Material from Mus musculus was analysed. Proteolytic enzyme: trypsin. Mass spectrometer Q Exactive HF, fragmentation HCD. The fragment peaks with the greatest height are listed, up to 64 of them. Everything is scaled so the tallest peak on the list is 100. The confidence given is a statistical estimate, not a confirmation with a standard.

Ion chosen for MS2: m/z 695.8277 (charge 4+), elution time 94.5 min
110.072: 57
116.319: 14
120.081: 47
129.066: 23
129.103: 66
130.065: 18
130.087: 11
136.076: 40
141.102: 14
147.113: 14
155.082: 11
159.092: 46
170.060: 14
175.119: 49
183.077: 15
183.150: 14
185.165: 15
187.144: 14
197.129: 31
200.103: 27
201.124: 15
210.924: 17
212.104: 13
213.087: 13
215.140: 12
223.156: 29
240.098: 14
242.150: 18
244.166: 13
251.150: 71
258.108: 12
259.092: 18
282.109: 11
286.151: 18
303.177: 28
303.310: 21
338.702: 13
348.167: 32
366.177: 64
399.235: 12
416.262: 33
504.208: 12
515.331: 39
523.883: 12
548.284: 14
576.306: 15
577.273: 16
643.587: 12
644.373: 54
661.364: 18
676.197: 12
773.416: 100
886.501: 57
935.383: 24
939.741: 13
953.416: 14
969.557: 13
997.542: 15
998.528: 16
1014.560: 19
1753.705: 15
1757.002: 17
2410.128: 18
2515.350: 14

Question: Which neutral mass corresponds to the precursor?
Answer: Result 2779.282 Da; calc: (m/z − 1.00728) × 4.

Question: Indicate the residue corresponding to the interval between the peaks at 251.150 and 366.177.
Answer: The observed gap, 115.027, agrees with the residue mass of aspartate (D), 115.027.

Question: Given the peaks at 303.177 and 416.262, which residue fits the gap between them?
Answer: The gap comes to 113.085. The residue that fits is leucine or isoleucine (L/I), residue mass 113.084.

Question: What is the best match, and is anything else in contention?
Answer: HLDPNNDEKMDEEQAQIEEVLQR
Estimated probability: 0.99

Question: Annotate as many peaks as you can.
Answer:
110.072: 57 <immonium H>
116.319: 14 <unknown>
120.081: 47 <unknown>
129.066: 23 <unknown>
129.103: 66 <unknown>
130.065: 18 <unknown>
130.087: 11 <unknown>
136.076: 40 <unknown>
141.102: 14 <unknown>
147.113: 14 <unknown>
155.082: 11 <unknown>
159.092: 46 <unknown>
170.060: 14 <unknown>
175.119: 49 <y1>
183.077: 15 <unknown>
183.150: 14 <unknown>
185.165: 15 <unknown>
187.144: 14 <unknown>
197.129: 31 <unknown>
200.103: 27 <int QA>
201.124: 15 <unknown>
210.924: 17 <unknown>
212.104: 13 <int PN>
213.087: 13 <int DP>
215.140: 12 <unknown>
223.156: 29 <a2>
240.098: 14 <int EQ-18>
242.150: 18 <int QI>
244.166: 13 <unknown>
251.150: 71 <b2>
258.108: 12 <int EQ>
259.092: 18 <int EE>
282.109: 11 <unknown>
286.151: 18 <y2-17>
303.177: 28 <y2>
303.310: 21 <unknown>
338.702: 13 <unknown>
348.167: 32 <b3-18>
366.177: 64 <b3>
399.235: 12 <y3-17>
416.262: 33 <y3>
504.208: 12 <unknown>
515.331: 39 <y4>
523.883: 12 <unknown>
548.284: 14 <unknown>
576.306: 15 <unknown>
577.273: 16 <b5>
643.587: 12 <unknown>
644.373: 54 <y5>
661.364: 18 <unknown>
676.197: 12 <unknown>
773.416: 100 <y6>
886.501: 57 <y7>
935.383: 24 <b8>
939.741: 13 <unknown>
953.416: 14 <unknown>
969.557: 13 <unknown>
997.542: 15 <unknown>
998.528: 16 <unknown>
1014.560: 19 <y8>
1753.705: 15 <unknown>
1757.002: 17 <unknown>
2410.128: 18 <unknown>
2515.350: 14 <unknown>